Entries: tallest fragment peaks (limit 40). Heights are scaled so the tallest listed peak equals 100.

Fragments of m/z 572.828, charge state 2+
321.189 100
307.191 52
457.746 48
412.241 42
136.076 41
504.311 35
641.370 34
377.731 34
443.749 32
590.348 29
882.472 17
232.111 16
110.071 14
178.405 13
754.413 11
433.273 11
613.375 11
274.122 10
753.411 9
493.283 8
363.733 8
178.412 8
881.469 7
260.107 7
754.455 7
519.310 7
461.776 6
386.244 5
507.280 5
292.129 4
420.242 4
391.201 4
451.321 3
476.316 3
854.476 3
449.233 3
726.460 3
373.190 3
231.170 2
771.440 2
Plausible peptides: {"(tmtpro)-QAHLC(cam)VL": "very strong"}
Modified residues: a TMTpro tag on the N-terminus and carbamidomethylation on C5
Intensity explained: 33%
Bonds covered: 6 of 6
Protein's organism: Homo sapiens
Observed mass: 1143.641 Da
Peptide ends: one end was not made by the enzyme
Fragment matches: y2 = 231.170, y3 = 391.201, b1 = 433.273, b2 = 504.311, b3 = 641.370, b4 = 754.455, b4++ = 377.731, b5++ = 457.746, b6++ = 507.280, y3-H2O = 373.190, b5-NH3++ = 449.233, a2 = 476.316, a3 = 613.375, a4 = 726.460, imm(H) = 110.071

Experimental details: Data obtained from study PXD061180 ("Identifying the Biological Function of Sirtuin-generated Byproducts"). The sample was prepared from Homo sapiens. Sample conditions: strain: HCT116; material: cell lysate; extract: soluble fraction after 48-58 °C heat gradient; multiplexed treatments: water control, O-acetyl-ADP-ribose, ADP-ribose, nicotinamide, NAD, AMP (1 mM each). Digestion protease: trypsin. The instrument was Orbitrap Fusion Lumos, and the fragmentation method was HCD.